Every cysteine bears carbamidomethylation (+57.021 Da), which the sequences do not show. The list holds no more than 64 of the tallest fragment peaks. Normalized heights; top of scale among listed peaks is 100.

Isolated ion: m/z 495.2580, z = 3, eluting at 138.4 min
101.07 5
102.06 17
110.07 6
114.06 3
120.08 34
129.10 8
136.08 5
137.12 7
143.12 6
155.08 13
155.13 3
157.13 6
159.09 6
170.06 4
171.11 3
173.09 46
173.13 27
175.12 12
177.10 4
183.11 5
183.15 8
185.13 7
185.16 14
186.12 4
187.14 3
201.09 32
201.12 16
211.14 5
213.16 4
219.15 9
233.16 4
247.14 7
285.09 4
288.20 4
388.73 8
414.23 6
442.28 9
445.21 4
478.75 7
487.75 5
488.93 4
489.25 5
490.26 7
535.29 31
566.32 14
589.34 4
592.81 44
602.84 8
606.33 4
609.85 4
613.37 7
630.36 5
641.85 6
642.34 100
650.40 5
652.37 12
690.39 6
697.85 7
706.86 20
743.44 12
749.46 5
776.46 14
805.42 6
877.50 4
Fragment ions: 175.12 y1 +R; 414.23 y6 2+; 478.75 y7 2+ +E; 535.29 y8 2+ +L; 592.81 y9 2+ +D; 642.34 y10 2+ +V; 706.86 y11 2+ +E; 201.09 b2 +AE; 697.85 y11-H2O 2+; 173.09 a2; 489.25 precursor-H2O 3+; 102.06 E immonium; 120.08 F immonium
ID: AEVDLERTFTFR [99%]
Formula: C66H102N18O21; Mass error: +3.7 ppm; Matched intensity: 50%; Bond coverage: 7 of 11; Protein match: GMP reductase 1 (GMPR, P36959); Species: Homo sapiens; Order taken from the database: R7-F11

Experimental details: Material from Homo sapiens was analysed. For digestion, trypsin was used. Peptide fragmentation: HCD.